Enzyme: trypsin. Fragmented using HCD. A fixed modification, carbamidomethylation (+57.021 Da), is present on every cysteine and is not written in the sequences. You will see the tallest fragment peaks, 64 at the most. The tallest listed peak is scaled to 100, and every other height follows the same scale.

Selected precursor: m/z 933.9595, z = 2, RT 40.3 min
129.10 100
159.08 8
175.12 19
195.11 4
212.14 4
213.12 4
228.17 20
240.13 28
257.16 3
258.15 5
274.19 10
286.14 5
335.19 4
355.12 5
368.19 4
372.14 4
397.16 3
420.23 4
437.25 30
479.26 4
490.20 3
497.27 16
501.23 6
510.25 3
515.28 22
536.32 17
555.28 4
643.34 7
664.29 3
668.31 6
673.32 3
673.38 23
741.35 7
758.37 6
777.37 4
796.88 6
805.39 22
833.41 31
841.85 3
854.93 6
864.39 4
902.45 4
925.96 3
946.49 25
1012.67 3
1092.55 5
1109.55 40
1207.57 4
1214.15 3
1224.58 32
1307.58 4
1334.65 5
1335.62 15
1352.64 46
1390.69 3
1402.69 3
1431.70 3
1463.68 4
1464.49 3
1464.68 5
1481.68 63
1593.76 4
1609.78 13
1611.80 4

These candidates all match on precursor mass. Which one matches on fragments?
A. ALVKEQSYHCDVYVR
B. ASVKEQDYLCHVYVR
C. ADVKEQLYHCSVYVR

(B)

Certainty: 0.99
Peak annotations:
1481.68	y_11
1352.64	y_10
1109.55	y_8
1224.58	y_9
833.41	y_6
437.25	y_3
240.13	b_3-H2O
946.49	y_7
673.38	y_5
515.28	b_5
805.39	y_12²⁺
228.17	int(VK)
175.12	y_1
536.32	y_4
497.27	b_5-H2O
1335.62	y_10-NH3
1609.78	y_12
274.19	y_2
159.08	b_2
643.34	b_6
741.35	y_11²⁺
854.93	y_13²⁺
668.31	y_10-NH3²⁺
796.88	y_12-NH3²⁺
501.23	int(KEQD)
758.37	b_7
1464.68	y_11-H2O 13C
258.15	b_3
1463.68	y_11-H2O
555.28	y_8²⁺
420.23	y_3-NH3
1207.57	y_9-NH3
510.25	int(LCHV)
257.16	y_2-NH3
397.16	int(CHV)